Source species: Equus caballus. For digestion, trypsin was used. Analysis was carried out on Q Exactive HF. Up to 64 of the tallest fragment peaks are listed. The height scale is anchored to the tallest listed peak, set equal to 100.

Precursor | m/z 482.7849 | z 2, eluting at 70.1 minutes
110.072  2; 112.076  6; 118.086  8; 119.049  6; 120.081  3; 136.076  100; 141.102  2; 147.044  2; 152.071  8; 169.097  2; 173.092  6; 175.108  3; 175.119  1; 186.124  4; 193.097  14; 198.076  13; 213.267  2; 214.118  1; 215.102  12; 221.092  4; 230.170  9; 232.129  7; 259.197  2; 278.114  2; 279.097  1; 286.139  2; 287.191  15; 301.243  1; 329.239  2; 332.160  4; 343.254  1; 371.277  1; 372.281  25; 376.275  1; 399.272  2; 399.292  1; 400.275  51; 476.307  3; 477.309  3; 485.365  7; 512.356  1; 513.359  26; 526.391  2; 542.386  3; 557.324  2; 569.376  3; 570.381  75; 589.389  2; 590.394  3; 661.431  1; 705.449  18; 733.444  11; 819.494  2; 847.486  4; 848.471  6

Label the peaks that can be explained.
118.086 is y1, 136.076 is Y immonium, 193.097 is int. GY-CO, 214.118 is y2-H2O, 215.102 is y2-NH3, 221.092 is int. GY, 230.170 is whole tag, 232.129 is y2, 259.197 is a1, 278.114 is int. YN, 287.191 is b1, 372.281 is a2, 400.275 is b2, 485.365 is a3, 513.359 is b3, 542.386 is a4, 570.381 is b4, 705.449 is a5, 733.444 is b5, 819.494 is a6, 847.486 is b6

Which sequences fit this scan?
(+229.16)-GIIGYNV
Posterior probability: 98%

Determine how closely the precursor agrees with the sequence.
The deviation from the calculated m/z of 482.7869 is -4.1 ppm.

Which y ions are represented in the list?
y1 and y2.